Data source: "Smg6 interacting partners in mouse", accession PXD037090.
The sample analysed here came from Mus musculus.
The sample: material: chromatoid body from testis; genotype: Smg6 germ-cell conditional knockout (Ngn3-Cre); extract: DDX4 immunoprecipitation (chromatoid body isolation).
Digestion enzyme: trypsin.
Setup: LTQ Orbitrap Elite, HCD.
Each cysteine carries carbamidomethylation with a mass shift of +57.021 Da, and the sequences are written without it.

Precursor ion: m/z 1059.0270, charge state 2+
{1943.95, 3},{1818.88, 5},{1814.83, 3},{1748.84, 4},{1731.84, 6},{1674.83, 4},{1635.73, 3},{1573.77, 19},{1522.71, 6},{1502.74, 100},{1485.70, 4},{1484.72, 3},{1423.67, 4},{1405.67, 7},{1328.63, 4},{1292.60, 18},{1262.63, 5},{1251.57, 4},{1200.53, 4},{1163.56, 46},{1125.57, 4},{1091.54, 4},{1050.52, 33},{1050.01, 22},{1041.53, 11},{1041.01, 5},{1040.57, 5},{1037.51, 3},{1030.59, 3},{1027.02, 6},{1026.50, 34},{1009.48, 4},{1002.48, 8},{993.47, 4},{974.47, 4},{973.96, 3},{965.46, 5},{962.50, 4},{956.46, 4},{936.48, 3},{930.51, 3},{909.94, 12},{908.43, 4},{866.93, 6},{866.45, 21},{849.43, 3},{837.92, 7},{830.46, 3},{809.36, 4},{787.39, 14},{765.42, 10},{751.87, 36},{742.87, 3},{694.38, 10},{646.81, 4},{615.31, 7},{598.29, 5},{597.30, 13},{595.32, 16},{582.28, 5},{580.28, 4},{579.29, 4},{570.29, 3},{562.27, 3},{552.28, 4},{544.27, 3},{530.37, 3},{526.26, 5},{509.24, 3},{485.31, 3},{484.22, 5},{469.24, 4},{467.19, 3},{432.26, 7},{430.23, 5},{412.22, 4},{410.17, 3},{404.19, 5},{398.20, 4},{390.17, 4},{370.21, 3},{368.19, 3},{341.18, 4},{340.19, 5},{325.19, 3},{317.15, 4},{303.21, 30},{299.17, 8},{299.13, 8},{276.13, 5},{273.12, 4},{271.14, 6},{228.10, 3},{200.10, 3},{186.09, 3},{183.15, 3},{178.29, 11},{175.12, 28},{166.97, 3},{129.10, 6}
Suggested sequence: LGQSGTAPLEHCTAVYEKR (prob. 0.99)
Theoretical neutral mass: 2116.0371 Da
Precursor mass error: +1.1 ppm
Share of listed intensity explained: 72%
Bonds covered: 18 of 18
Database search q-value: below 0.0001
Source protein: Transketolase-like protein 2 (Tktl2, Q9D4D4)
Location: 189-207
Observed mass: 2116.039 Da
Residues whose order the peaks leave open: none
Peak annotations: {"175.12": "y1+", "186.09": "internal GQ", "273.12": "internal GQS", "299.17": "b3+", "303.21": "y2+", "317.15": "internal SGTA", "340.19": "internal PLE", "368.19": "b4-H2O+", "432.26": "y3+", "526.26": "b6-H2O+", "544.27": "b6+", "582.28": "y9++", "595.32": "y4+", "597.30": "b7-H2O+", "598.29": "b7-NH3+", "615.31": "b7+", "646.81": "y10++", "694.38": "y5+", "742.87": "y12-H2O++", "751.87": "y12++", "765.42": "y6+", "787.39": "y13++", "837.92": "y14++", "909.94": "y16++", "936.48": "b10-H2O+", "965.46": "y17-NH3++", "973.96": "y17++", "974.47": "y17++ isotope", "993.47": "y18-H2O++", "1002.48": "y18++", "1009.48": "y8-NH3+", "1026.50": "y8+", "1050.01": "prec-H2O++", "1050.52": "prec-NH3++", "1091.54": "b11+", "1163.56": "y9+", "1251.57": "b12+", "1292.60": "y10+", "1405.67": "y11+", "1423.67": "b14+", "1484.72": "y12-H2O+", "1485.70": "y12-NH3+", "1502.74": "y12+", "1522.71": "b15+", "1573.77": "y13+", "1674.83": "y14+", "1731.84": "y15+", "1814.83": "b17+", "1818.88": "y16+"}